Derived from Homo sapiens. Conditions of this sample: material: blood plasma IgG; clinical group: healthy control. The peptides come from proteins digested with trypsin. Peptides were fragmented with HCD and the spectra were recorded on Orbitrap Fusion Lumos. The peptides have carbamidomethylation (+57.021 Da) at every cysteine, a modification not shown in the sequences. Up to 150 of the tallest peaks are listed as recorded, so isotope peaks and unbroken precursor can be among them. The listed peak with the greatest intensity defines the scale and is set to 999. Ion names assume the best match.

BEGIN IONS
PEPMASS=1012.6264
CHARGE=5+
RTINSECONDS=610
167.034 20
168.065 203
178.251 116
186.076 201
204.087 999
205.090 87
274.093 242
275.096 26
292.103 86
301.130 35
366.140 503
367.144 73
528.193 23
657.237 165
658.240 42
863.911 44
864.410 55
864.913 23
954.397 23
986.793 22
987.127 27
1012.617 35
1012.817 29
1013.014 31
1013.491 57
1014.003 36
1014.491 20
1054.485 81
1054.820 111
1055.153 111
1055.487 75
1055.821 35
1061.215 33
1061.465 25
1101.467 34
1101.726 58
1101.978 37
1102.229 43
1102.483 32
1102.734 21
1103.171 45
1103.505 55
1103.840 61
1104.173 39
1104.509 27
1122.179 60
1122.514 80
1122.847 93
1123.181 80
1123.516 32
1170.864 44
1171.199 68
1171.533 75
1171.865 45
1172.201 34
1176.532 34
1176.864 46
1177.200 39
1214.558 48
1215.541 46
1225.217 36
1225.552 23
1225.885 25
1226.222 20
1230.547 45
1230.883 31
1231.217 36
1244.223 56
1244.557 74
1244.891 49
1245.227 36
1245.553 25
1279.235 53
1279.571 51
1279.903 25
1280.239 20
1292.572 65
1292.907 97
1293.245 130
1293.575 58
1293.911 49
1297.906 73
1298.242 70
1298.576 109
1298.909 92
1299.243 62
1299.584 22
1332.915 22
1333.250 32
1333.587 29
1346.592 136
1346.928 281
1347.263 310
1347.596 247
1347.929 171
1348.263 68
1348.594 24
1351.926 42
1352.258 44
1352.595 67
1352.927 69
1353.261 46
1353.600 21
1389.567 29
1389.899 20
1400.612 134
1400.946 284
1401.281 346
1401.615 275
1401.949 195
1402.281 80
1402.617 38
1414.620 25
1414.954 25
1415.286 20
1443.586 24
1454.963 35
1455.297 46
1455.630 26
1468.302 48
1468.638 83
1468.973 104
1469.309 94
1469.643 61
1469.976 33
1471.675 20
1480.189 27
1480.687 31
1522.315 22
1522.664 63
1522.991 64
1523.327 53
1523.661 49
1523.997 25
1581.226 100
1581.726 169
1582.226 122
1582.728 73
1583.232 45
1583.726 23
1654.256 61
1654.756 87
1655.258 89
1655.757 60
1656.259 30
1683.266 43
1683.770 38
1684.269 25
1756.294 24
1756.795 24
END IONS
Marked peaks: none made
Interpretation: unidentified
Precursor neutral mass: 5058.096 Da